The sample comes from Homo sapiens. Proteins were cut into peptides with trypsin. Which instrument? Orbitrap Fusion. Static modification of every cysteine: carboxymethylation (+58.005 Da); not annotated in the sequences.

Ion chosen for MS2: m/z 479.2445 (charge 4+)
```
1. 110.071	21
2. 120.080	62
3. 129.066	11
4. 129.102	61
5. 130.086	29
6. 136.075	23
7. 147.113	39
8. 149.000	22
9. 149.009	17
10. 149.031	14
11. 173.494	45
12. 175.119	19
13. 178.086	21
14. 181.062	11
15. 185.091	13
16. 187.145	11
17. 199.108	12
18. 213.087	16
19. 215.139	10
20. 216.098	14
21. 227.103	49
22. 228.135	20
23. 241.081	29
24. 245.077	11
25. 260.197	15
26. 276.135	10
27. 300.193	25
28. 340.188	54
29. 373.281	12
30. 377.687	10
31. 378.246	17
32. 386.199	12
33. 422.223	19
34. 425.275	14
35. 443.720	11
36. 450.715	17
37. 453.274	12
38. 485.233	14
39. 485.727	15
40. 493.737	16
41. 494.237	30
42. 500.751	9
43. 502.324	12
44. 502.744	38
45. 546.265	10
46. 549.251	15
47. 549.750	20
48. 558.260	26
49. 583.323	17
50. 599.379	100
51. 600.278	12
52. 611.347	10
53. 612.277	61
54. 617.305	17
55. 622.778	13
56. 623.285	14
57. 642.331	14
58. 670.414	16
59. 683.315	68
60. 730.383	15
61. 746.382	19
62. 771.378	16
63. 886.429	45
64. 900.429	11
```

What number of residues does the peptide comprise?
A total of 16 residues.

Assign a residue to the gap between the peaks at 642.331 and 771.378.
The distance between the peaks is 129.047, which fits the residue mass of glutamate (E), 129.043.

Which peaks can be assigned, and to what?
| m/z | ion |
|---|---|
| 147.11 | y1 |
| 260.20 | y2 |
| 373.28 | y3 |
| 187.15 | y3++ |
| 502.32 | y4 |
| 599.38 | y5 |
| 300.19 | y5++ |
| 670.41 | y6 |
| 642.33 | b5 |
| 771.38 | b6 |
| 900.43 | b7 |
| 450.72 | b7++ |
| 494.24 | b8++ |
| 558.26 | b9++ |
| 622.78 | b10++ |
| 129.10 | y1-H2O |
| 130.09 | y1-NH3 |
| 549.25 | b9-H2O++ |
| 549.75 | b9-NH3++ |
| 340.19 | int(PEL) |
| 453.27 | int(PELL) |
| 623.29 | b10++ isotope |

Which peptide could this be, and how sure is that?
RKNQDEESQEAPELLK (0.99)

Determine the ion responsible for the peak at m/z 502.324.
Identity of m/z 502.324: y4 - the last 4 residues (ELLK), charge 1+.

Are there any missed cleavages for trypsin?
Missed cleavage count: 2; located after R1 and K2.